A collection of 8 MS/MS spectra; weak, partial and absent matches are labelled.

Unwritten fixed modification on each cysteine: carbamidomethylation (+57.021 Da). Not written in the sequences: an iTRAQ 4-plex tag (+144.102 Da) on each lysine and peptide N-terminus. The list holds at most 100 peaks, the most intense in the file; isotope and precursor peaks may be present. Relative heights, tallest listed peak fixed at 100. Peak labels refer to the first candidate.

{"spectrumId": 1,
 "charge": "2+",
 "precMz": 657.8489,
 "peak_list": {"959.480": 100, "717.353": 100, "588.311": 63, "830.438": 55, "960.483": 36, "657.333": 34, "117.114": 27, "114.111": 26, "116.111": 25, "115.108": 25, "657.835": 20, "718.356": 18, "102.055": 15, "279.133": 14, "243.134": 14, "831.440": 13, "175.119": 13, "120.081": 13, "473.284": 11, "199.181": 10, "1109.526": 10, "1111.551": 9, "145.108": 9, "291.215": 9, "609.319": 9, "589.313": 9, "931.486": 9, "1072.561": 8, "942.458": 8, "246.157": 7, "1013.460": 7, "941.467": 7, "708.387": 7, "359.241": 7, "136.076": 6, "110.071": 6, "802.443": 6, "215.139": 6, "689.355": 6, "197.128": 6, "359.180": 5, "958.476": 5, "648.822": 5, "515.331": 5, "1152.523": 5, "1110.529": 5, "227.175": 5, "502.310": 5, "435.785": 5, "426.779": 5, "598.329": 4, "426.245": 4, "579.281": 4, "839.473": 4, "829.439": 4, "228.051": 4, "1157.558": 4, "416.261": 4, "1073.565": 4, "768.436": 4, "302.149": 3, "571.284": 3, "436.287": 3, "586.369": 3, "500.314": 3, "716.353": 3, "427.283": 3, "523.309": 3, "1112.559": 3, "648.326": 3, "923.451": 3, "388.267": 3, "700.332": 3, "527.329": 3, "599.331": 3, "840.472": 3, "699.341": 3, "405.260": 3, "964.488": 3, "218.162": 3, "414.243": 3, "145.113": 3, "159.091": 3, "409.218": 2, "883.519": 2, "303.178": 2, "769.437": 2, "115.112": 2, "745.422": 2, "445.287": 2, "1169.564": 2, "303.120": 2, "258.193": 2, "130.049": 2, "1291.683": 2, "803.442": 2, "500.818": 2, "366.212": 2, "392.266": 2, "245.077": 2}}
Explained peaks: no ion series assigned
Matches: unassigned

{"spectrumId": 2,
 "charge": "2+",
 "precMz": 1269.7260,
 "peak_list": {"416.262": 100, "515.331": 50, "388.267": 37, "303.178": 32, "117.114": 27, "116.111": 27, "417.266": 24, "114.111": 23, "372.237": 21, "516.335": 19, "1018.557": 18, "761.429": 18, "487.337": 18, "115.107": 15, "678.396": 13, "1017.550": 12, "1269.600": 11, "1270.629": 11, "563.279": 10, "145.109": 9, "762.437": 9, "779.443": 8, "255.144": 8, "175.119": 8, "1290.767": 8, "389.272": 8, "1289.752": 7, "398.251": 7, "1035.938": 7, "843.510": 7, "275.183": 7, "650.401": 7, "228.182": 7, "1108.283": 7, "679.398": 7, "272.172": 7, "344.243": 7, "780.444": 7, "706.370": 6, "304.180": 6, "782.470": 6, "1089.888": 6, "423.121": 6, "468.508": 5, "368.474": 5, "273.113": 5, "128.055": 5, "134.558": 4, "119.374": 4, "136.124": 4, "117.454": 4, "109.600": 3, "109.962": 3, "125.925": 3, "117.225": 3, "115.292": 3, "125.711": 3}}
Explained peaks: no ion series assigned
Matches: unassigned

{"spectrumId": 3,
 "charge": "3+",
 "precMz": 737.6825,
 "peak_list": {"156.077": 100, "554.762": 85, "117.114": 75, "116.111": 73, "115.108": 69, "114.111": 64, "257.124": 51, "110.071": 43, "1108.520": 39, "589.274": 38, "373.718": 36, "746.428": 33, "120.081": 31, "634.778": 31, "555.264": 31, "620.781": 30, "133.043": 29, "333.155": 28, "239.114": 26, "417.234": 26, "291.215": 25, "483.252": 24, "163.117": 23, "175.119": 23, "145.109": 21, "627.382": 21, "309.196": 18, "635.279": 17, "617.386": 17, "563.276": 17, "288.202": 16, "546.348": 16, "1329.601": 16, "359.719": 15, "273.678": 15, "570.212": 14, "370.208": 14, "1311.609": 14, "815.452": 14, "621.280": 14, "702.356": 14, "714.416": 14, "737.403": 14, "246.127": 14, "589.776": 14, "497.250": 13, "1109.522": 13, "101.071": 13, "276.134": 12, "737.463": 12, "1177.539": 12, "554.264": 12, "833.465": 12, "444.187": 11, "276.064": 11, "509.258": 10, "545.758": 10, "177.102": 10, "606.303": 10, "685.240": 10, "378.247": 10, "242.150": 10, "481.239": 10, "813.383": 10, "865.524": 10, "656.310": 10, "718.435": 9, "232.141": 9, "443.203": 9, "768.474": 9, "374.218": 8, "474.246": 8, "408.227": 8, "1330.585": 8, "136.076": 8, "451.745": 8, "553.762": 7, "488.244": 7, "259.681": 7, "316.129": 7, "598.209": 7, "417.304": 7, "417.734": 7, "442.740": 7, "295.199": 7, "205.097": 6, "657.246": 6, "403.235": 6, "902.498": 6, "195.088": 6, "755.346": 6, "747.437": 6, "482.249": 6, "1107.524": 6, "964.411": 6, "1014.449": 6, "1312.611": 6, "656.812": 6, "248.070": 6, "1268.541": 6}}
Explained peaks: no ion series assigned
Matches: none found

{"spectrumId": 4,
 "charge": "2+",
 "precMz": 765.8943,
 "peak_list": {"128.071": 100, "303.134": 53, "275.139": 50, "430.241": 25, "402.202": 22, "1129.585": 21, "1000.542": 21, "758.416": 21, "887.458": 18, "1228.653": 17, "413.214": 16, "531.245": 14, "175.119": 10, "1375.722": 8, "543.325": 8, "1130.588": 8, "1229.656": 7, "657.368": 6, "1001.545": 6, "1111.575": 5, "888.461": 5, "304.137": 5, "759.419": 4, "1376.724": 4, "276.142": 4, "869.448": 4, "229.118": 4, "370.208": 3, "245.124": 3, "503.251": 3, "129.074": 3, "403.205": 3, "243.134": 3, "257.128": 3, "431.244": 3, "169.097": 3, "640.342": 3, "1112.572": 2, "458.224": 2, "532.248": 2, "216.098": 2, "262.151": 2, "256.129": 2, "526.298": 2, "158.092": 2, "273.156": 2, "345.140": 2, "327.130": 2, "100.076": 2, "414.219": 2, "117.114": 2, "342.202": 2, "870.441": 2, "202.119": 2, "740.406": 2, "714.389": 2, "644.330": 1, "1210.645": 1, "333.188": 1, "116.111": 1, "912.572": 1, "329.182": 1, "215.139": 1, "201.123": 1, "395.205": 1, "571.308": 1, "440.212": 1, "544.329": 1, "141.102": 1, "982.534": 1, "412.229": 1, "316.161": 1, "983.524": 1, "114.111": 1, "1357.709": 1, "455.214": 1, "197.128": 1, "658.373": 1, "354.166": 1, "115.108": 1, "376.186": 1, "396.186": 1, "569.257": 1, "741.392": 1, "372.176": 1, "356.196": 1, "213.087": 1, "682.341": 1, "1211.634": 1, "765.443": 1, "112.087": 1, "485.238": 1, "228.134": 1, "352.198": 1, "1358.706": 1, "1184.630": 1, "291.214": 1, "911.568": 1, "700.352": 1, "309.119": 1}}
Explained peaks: no ion series assigned
Matches: unassigned

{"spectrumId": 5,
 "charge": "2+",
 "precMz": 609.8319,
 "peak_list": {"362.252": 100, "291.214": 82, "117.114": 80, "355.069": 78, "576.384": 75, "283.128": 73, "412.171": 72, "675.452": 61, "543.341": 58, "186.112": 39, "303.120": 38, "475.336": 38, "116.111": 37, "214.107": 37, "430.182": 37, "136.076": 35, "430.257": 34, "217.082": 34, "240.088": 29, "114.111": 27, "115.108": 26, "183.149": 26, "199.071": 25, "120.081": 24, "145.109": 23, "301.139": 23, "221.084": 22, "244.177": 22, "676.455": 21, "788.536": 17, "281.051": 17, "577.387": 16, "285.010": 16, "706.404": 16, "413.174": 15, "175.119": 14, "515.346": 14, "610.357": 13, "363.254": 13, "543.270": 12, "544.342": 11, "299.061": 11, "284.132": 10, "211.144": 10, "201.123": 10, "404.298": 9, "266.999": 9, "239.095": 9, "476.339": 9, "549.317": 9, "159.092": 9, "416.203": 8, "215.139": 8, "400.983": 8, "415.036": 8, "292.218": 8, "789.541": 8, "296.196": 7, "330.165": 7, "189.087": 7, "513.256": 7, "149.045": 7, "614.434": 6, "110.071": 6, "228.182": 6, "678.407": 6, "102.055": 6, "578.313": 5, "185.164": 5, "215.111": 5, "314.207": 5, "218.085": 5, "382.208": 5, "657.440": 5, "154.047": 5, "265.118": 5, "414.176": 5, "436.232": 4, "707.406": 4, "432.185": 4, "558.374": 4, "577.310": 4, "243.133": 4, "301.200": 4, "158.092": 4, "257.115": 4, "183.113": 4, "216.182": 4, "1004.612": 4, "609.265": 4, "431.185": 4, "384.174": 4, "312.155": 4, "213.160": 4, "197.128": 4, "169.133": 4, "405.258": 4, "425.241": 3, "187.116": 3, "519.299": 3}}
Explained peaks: no ion series assigned
Matches: not identified

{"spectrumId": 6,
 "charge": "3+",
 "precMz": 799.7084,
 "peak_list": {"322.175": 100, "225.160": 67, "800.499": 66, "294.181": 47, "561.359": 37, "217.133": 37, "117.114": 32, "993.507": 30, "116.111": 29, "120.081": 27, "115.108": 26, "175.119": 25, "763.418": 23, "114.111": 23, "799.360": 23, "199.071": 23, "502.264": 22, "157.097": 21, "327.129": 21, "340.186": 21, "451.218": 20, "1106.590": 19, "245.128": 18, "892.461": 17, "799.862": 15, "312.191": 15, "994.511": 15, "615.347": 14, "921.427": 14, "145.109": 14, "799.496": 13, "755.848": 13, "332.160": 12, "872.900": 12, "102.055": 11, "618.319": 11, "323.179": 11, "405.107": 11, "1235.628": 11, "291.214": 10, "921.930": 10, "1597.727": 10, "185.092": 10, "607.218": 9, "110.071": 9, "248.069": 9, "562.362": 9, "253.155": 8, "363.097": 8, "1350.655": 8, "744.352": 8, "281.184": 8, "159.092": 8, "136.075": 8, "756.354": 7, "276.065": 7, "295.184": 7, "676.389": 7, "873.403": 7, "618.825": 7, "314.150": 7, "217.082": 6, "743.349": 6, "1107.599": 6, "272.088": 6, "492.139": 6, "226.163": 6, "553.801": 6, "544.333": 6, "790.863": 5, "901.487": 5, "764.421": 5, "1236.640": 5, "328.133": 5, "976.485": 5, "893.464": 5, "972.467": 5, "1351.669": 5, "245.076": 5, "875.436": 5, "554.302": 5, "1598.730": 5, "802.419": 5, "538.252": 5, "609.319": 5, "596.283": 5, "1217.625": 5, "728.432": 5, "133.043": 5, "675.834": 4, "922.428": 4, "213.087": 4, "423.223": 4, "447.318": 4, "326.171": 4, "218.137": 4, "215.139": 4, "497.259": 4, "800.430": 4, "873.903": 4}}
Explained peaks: no ion series assigned
Matches: none found

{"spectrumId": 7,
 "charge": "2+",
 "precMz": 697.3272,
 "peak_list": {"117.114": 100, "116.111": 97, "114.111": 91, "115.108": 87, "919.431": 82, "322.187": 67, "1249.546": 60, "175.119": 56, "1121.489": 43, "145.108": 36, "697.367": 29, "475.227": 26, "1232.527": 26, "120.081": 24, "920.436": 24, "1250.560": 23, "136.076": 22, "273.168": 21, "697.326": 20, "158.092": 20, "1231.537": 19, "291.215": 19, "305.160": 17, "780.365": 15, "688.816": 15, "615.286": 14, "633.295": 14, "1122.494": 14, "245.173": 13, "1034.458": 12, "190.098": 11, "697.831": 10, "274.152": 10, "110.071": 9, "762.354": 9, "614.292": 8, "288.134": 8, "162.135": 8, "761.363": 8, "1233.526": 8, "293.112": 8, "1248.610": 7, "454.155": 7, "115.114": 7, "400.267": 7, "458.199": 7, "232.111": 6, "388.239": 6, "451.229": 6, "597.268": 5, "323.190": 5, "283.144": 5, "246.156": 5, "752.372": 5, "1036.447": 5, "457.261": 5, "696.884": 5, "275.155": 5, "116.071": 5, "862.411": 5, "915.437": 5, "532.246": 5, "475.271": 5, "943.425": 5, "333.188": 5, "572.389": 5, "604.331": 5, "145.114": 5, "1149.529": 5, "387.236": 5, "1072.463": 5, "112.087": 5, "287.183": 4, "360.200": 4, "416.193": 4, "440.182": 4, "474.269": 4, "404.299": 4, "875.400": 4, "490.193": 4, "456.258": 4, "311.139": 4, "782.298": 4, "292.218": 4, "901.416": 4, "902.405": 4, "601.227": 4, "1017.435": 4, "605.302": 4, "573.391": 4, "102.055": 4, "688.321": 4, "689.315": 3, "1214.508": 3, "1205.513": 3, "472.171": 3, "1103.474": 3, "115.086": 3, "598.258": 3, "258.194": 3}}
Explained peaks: no ion series assigned
Matches: none found

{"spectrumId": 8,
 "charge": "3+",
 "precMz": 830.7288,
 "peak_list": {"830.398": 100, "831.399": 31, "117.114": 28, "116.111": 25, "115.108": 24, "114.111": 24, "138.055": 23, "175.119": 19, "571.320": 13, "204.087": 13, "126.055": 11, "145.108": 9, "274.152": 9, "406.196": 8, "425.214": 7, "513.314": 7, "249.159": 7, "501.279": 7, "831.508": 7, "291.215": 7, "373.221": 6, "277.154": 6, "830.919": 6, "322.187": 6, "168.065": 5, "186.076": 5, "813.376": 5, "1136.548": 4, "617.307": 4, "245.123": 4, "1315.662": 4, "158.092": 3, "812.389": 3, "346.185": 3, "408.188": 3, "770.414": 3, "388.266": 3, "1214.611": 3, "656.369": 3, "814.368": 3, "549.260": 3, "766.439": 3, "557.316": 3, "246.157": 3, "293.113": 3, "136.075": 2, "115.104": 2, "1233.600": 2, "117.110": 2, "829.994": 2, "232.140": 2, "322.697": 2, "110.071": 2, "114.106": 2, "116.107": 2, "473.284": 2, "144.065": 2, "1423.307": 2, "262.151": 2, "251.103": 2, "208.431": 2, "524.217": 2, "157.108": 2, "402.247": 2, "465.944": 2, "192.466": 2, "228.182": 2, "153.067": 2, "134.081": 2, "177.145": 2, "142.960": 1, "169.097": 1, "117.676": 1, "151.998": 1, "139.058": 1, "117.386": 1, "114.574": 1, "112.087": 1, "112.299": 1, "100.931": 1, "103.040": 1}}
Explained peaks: no ion series assigned
Matches: none found

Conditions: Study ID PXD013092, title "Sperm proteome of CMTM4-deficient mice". The biological material was derived from Mus musculus. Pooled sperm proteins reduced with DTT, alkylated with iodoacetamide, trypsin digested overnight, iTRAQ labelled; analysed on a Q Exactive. enzyme=trypsin. Note that the instrument was Q Exactive.